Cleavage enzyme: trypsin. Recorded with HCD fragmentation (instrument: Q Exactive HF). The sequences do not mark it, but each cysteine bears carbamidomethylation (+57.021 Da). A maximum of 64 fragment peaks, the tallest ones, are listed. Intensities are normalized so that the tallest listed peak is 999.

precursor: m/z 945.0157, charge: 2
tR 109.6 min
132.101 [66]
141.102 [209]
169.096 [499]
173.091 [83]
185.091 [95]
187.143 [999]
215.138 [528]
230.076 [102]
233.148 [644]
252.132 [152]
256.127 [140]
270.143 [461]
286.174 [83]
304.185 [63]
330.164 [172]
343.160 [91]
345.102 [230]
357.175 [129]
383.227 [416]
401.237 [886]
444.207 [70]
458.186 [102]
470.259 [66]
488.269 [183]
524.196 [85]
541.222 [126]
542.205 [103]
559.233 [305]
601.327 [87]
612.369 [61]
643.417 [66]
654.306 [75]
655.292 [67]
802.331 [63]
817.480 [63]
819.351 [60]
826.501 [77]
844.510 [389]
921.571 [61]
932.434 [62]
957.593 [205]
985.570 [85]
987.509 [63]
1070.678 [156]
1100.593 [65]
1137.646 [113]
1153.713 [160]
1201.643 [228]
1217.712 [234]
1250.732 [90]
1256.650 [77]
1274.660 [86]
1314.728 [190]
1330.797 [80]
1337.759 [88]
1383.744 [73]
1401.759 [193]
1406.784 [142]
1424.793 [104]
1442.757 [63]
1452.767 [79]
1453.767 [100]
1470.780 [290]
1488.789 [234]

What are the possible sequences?
TLDNDIM[Oxidation]LIKLSSPVTL (99%)

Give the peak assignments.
{"132.101": "y1", "187.143": "a2", "215.138": "b2", "233.148": "y2", "330.164": "b3", "343.160": "internal LDN", "345.102": "internal DND", "444.207": "b4", "458.186": "internal LDND", "541.222": "b5-H2O", "542.205": "b5-NH3", "559.233": "b5", "654.306": "b6-H2O", "655.292": "b6-NH3", "802.331": "b7-NH3", "819.351": "b7", "826.501": "y8-H2O", "844.510": "y8", "932.434": "b8", "957.593": "y9", "1070.678": "y10", "1153.713": "y11-CH4SO", "1217.712": "y11", "1330.797": "y12", "1442.757": "b13-H2O"}

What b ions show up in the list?
b2, b3, b4, b5, b7 and b8.

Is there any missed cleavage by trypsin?
1, C-terminal to K10.

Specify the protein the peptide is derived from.
trypsin (Try10, Q792Z1), residues 103 to 119 (other genes whose proteins hold it: 1).

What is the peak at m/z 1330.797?
The identity of the m/z 1330.797 peak is y12: the last 12 residues (IMLIKLSSPVTL), charge 1+.